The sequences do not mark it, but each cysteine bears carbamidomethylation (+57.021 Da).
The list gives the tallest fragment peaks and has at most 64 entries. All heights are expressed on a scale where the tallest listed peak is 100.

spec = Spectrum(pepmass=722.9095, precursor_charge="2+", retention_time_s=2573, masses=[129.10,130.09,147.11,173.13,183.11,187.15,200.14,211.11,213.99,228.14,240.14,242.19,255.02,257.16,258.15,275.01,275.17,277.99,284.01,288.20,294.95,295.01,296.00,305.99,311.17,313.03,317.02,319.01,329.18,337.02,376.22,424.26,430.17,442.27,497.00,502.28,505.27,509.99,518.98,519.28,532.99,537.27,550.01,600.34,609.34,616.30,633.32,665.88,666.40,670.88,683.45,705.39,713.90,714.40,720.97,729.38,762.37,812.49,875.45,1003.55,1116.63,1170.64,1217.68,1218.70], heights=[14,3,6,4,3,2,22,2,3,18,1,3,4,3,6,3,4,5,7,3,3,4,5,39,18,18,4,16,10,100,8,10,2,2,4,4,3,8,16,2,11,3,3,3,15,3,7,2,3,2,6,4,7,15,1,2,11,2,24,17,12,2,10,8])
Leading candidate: NLTLKIEQETQK - very strong
Modifications: none | Monoisotopic mass: 1443.7933 Da | Precursor mass error: +7.7 ppm | Share of listed intensity explained: 48% | Bonds covered: 11 of 11 | From protein: Rho-associated protein kinase 2 (ROCK2, O75116) | Residues: 791-802 | Observed mass: 1443.804 Da
Matched peaks:
m/z 129.10: y(1)-H2O
m/z 130.09: y(1)-NH3
m/z 147.11: y(1)
m/z 200.14: a(2)
m/z 211.11: b(2)-NH3
m/z 228.14: b(2)
m/z 242.19: internal LK
m/z 257.16: y(2)-H2O
m/z 258.15: y(2)-NH3
m/z 275.17: y(2)
m/z 311.17: b(3)-H2O
m/z 329.18: b(3)
m/z 376.22: y(3)
m/z 424.26: b(4)-H2O
m/z 442.27: b(4)
m/z 502.28: y(8)++
m/z 505.27: y(4)
m/z 600.34: y(10)-H2O++
m/z 609.34: y(10)++
m/z 616.30: y(5)-NH3
m/z 633.32: y(5)
m/z 665.88: y(11)++
m/z 683.45: b(6)
m/z 713.90: parent-H2O++
m/z 714.40: parent-NH3++
m/z 762.37: y(6)
m/z 812.49: b(7)
m/z 875.45: y(7)
m/z 1003.55: y(8)
m/z 1116.63: y(9)
m/z 1170.64: b(10)
m/z 1217.68: y(10)

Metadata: The sample material stems from Homo sapiens. Proteolytic enzyme: trypsin. Ion dissociation was performed by HCD.